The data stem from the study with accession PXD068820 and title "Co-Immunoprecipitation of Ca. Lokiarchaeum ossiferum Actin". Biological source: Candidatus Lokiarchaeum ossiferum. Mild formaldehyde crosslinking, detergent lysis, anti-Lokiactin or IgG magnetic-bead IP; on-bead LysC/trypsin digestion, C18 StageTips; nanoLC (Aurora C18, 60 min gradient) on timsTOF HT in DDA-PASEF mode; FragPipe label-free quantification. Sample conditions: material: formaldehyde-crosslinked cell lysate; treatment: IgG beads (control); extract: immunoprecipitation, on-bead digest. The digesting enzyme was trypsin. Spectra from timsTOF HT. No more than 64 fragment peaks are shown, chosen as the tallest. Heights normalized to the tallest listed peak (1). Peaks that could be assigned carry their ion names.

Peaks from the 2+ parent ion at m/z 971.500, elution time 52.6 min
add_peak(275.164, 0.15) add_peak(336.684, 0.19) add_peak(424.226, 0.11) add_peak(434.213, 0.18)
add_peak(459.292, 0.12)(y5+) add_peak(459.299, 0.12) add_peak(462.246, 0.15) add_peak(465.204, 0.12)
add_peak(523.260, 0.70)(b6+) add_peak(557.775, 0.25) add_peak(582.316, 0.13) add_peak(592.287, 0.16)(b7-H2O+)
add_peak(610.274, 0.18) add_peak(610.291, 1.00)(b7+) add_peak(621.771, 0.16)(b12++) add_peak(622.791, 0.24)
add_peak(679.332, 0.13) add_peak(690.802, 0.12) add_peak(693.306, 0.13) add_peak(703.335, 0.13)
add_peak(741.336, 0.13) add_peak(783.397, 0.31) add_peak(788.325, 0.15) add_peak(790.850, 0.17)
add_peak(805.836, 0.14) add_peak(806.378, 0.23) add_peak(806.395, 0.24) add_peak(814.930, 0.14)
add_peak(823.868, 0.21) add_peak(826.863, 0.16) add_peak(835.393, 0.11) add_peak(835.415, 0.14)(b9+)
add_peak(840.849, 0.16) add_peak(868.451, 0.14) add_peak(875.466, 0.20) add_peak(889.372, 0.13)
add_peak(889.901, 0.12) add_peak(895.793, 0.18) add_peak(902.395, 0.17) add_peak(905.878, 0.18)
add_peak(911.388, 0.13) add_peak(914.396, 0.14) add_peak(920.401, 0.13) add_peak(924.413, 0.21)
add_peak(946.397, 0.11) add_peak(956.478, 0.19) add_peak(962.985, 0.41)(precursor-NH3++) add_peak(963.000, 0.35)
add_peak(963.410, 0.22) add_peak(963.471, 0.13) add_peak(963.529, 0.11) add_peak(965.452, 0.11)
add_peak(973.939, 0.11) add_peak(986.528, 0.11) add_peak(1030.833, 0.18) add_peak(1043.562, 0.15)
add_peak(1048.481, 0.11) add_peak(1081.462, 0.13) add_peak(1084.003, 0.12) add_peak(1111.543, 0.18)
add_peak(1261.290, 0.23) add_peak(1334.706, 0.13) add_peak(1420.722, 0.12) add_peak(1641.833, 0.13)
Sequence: HAGGSLSPQEFMIQAIGAK (probable)
Mods: none
Formula: C85H136N24O26S
Theoretical neutral mass: 1940.9778 Da
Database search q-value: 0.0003
Protein's organism: Candidatus Lokiarchaeum
Order not fixed by the main ion series: H1-L6, P8-Q9, E10-M12, I13-Q14, A15-K19